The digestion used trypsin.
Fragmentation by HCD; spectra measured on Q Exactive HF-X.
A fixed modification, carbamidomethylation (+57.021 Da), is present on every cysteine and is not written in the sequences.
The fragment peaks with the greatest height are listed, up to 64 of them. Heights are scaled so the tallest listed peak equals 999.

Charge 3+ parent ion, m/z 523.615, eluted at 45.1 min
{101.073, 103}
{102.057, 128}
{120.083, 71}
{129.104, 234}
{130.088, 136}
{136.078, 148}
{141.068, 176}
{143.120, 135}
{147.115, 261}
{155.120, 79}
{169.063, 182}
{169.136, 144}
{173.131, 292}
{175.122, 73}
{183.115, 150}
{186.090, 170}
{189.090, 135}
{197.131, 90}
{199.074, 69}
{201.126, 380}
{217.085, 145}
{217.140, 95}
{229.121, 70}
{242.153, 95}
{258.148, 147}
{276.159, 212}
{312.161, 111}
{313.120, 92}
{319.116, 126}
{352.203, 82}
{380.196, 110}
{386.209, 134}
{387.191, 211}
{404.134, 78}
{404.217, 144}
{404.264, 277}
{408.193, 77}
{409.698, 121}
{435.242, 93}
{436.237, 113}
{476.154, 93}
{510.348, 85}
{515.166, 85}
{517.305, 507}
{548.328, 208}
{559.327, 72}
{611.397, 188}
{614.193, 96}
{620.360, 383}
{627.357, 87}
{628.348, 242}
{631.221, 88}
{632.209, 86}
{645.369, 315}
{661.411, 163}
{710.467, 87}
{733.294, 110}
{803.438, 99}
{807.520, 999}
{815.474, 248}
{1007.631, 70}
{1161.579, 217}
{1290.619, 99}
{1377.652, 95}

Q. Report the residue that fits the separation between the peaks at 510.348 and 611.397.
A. Spacing 101.049 -> threonine (T), residue mass 101.048.

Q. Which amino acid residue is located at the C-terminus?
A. That is lysine (K).

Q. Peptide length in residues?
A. A total of 15 residues.

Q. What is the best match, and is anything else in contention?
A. ANGGDM[+15.9949]SLPVTHLLK [99%]

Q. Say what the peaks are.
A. 129.104: y(1)-H2O+, 130.088: y(1)-NH3+, 147.115: y(1)+, 169.063: b(2)-NH3+, 186.090: b(2)+, 352.203: int(THL), 404.264: y(7)++, 435.242: int(PVTH), 510.348: y(4)+, 548.328: int(PVTHL), 611.397: y(5)+, 631.221: b(7)-H2O+, 632.209: b(7)-NH3+, 661.411: int(PVTHLL), 710.467: y(6)+, 807.520: y(7)+, 1007.631: y(9)+

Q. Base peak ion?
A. The peak at m/z 807.520 is assigned to y(7)+, which represents the last 7 residues (PVTHLLK), charge 1+.

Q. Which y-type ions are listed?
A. y1, y4, y5, y6, y7 and y9.

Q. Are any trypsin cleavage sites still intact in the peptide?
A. No missed sites.